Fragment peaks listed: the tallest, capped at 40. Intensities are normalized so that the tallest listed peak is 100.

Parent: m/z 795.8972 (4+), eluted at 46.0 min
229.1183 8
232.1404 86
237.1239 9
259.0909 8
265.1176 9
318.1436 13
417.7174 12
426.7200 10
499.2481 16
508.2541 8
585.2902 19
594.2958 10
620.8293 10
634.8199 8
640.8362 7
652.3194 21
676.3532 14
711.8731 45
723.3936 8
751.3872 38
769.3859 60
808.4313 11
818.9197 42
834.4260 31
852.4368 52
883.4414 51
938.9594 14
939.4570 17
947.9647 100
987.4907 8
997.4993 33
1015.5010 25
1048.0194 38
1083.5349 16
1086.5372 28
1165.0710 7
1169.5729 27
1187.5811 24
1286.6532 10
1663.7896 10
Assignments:
| m/z | ion |
|---|---|
| 232.1404 | y2 |
| 640.8362 | y11^2+ |
| 676.3532 | y12^2+ |
| 711.8731 | y13^2+ |
| 769.3859 | y14^2+ |
| 818.9197 | y15^2+ |
| 883.4414 | y16^2+ |
| 947.9647 | y17^2+ |
| 997.4993 | y18^2+ |
| 1048.0194 | y19^2+ |
| 1083.5349 | y20^2+ |
| 1165.0710 | y21^2+ |
| 652.3194 | b6 |
| 751.3872 | b7 |
| 852.4368 | b8 |
| 426.7200 | b8^2+ |
| 1015.5010 | b9 |
| 508.2541 | b9^2+ |
| 1086.5372 | b10 |
| 1187.5811 | b11 |
| 594.2958 | b11^2+ |
| 1286.6532 | b12 |
| 938.9594 | y17-H2O^2+ |
| 939.4570 | y17-NH3^2+ |
| 834.4260 | b8-H2O |
| 417.7174 | b8-H2O^2+ |
| 499.2481 | b9-H2O^2+ |
| 1169.5729 | b11-H2O |
| 585.2902 | b11-H2O^2+ |
| 634.8199 | b12-H2O^2+ |
| 723.3936 | a7 |
| 229.1183 | int(VE) |
| 237.1239 | int(TY-CO) |
| 259.0909 | int(EE) |
| 265.1176 | int(TY) |
Ranked matches: {"SRGFGFVTYATVEEVDAAMNARPHKVDGR": "99%"}
Calculated monoisotopic mass: 3179.5571 Da | Mass error: +0.8 ppm | Intensity explained: 95% | Bond coverage: 14 of 28 | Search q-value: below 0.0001 | Observed mass: 3179.560 Da | Stretches of unproven order: S1-F6, M19-D27, G28-R29

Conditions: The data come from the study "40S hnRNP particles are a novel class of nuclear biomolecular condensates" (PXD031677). The material is from Homo sapiens. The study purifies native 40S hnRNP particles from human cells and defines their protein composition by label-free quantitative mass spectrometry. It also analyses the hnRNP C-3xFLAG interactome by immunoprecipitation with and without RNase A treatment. Peptides were produced with trypsin as the protease.